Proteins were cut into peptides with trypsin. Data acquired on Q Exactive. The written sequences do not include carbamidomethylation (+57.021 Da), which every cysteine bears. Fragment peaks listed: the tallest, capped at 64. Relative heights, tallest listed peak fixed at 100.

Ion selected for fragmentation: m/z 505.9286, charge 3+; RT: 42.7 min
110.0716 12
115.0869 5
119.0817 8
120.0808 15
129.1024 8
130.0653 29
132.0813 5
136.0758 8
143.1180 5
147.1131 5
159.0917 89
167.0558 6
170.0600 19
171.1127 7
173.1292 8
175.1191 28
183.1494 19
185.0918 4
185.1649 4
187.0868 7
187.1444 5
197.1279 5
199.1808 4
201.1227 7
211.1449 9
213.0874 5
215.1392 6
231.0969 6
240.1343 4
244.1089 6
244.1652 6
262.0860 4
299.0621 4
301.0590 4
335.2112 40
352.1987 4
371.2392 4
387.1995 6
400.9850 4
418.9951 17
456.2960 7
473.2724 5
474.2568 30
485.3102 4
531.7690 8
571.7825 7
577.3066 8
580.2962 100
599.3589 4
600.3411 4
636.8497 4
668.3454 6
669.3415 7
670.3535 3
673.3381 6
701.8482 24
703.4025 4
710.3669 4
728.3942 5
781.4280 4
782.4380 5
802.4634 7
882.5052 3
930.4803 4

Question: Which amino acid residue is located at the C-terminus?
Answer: Residue: arginine (R).

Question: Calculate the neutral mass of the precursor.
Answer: The m/z less the proton mass (1.00728), all multiplied by 3, is 1514.764 Da.

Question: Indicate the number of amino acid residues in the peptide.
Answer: Residues: 13.

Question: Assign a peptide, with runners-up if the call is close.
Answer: LGWPDYDGRPALR
ID confidence: almost certain, 99%
Other candidates: none

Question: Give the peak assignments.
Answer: y_10 2+ (580.2962), immonium W (159.0917), y_6 2+ (335.2112), y_8 2+ (474.2568), y_1 (175.1191), y_12 2+ (701.8482), immonium Y (136.0758), y_9 2+ (531.7690), y_10-NH3 2+ (571.7825), b_2 (171.1127), y_4 (456.2960), int GW (244.1089), y_11 2+ (673.3381), y_10 3+ (387.1995), int PD (213.0874), a_2 (143.1180), int PD-CO (185.0918), y_8-NH3 (930.4803)